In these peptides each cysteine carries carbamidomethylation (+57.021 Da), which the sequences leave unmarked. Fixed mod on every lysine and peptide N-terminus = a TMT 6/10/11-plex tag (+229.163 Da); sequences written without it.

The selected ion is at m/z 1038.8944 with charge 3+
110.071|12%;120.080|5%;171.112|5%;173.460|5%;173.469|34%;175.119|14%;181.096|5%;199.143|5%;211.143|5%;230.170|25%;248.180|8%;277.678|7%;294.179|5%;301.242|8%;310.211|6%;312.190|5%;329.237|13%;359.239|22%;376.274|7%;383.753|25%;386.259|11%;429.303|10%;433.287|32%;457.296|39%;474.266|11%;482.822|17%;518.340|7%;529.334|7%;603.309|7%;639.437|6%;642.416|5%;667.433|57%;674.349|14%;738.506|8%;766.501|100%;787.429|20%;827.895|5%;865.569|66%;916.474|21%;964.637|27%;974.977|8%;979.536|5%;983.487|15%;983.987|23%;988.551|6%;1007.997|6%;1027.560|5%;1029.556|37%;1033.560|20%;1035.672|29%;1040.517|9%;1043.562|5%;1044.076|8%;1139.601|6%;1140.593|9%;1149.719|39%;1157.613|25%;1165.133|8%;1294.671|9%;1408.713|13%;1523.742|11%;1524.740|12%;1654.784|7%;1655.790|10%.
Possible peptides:
- VGAPLVVVANPTLMDNHQLELAEDLAR [very strong, 99%]
Mods: only the fixed ones
Molecular formula: C134[13C]4H229N36[15N]O42S
Error: -4.2 ppm
Matched intensity: 79%
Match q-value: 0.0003
Measured neutral mass: 3113.661 Da
Annotation: 175.12 y1, 359.24 y3, 474.27 y4, 603.31 y5, 674.35 y6, 787.43 y7, 916.47 y8, 1029.56 y9, 1157.61 y10, 1294.67 y11, 1408.71 y12, 1523.74 y13, 1654.78 y14, 827.90 y14²⁺, 983.49 y17²⁺, 1040.52 y18²⁺, 329.24 b1, 386.26 b2, 457.30 b3, 667.43 b5, 766.50 b6, 865.57 b7, 964.64 b8, 1035.67 b9, 1149.72 b10, 979.54 b17²⁺, 1043.56 b18²⁺, 1139.60 y10-H2O, 1140.59 y10-NH3, 974.98 y17-NH3²⁺, 301.24 a1, 429.30 a3, 639.44 a5, 738.51 a6, 171.11 internal VA, 199.14 internal VV, 211.14 internal PL, 294.18 internal PTL-H2O, 310.21 internal PLV, 312.19 internal PTL, 110.07 H immonium, 230.17 intact tag, 983.99 y17²⁺ 13C, 1524.74 y13 13C, 1655.79 y14 13C

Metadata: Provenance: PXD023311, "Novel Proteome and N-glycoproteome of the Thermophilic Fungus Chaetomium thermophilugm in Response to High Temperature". The analysed material came from Thermochaetoides thermophila. Digest: trypsin. For these measurements the instrument was Q Exactive Plus and fragmentation was done by HCD.